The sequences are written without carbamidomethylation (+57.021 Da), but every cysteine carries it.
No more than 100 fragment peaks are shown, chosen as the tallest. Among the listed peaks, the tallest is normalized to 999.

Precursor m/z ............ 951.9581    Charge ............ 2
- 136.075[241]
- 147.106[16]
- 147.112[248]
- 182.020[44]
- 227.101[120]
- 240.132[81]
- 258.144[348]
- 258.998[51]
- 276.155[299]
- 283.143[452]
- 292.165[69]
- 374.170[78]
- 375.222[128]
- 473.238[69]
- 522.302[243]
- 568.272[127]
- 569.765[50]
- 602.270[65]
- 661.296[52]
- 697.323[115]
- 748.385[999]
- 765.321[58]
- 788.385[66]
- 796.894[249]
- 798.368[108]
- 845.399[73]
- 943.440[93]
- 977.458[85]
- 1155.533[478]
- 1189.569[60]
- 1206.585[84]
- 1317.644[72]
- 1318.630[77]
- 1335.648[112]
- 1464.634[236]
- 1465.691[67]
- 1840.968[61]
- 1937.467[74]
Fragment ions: {"y1 +K": 147.112, "y2 +E": 276.155, "y3 +V": 375.222, "y4 +F": 522.302, "y6 +PE": 748.385, "y8 +ND": 977.458, "y10 +TK": 1206.585, "y11 +E": 1335.648, "y13^2 +KE": 796.894, "b4": 568.272, "b5 +E": 697.323, "b6 +T": 798.368, "b9 +KND": 1155.533, "y2-H2O": 258.144, "y7-H2O": 845.399, "y10-NH3": 1189.569, "y11-H2O": 1317.644, "y11-NH3": 1318.630, "y13-NH3^2": 788.385, "b9-NH3^2": 569.765, "a2": 283.143, "prec-NH3^2": 943.440, "internal PE": 227.101, "internal YK": 292.165, "internal PEF": 374.170, "internal ETKN": 473.238, "imm(Y)": 136.075}
Ranked matches:
1. FYKEETKNDPEFVEK: high
Molecular formula: C87H127N19O29
Mass error: -1.6 ppm
Backbone bonds with an ion: 10 of 14
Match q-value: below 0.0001
From protein: Phosphoglycerate kinase (PGK1, Q9M7P7)
Taxon: Phaeodactylum tricornutum
Residues whose order the peaks leave open: F1-Y2, K3-E4, N8-D9, P10-E11

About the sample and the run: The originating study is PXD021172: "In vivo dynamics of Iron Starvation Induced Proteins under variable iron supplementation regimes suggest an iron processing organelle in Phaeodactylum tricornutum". Biological source: Phaeodactylum tricornutum. Sample conditions: material: cells. Cleavage enzyme: trypsin. Mass spectrometer: Q Exactive Plus.